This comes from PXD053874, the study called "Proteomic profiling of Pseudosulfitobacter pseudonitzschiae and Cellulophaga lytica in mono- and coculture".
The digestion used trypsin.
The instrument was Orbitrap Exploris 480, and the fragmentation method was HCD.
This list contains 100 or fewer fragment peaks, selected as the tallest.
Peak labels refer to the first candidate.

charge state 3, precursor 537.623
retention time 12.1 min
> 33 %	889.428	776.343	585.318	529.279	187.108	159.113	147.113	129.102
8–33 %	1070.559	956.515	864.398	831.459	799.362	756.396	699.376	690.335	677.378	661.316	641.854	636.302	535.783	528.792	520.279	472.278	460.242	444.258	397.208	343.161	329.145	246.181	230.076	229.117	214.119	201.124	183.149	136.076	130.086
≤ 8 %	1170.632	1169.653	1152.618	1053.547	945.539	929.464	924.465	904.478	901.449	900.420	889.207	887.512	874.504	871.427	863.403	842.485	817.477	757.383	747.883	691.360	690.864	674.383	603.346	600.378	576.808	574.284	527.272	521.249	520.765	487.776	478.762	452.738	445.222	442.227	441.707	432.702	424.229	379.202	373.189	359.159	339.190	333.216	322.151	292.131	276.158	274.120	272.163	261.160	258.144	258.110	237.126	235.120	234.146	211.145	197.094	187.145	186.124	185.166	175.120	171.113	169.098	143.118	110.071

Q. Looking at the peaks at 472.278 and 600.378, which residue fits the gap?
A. The residue mass of lysine (K) is 128.095, which matches the gap of 128.100.

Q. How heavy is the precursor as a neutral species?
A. 1609.847 Da, from (m/z − 1.00728) × 3.

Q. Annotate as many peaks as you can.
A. y1 = 147.113, y2 = 246.181, y4 = 472.278, y5 = 600.378, y8 = 956.515, y8^2 = 478.762, y9 = 1070.559, y9^2 = 535.783, y10^2 = 585.318, y11^2 = 641.854, y12^2 = 699.376, y13^2 = 756.396, b2 = 214.119, b3 = 329.145, b4 = 442.227, y1-18 = 129.102, y1-17 = 130.086, y9-17^2 = 527.272, y10-17^2 = 576.808, y12-17^2 = 690.864, y13-17^2 = 747.883, b2-17 = 197.094, a2 = 186.124, internal NDI = 343.161, y12-17^2 13C = 691.360

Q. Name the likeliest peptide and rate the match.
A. VNDIVNNNQKPEVK (prob. 0.99)

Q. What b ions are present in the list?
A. b2, b3 and b4.

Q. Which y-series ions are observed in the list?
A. y1, y2, y4, y5, y8, y9, y10, y11, y12 and y13.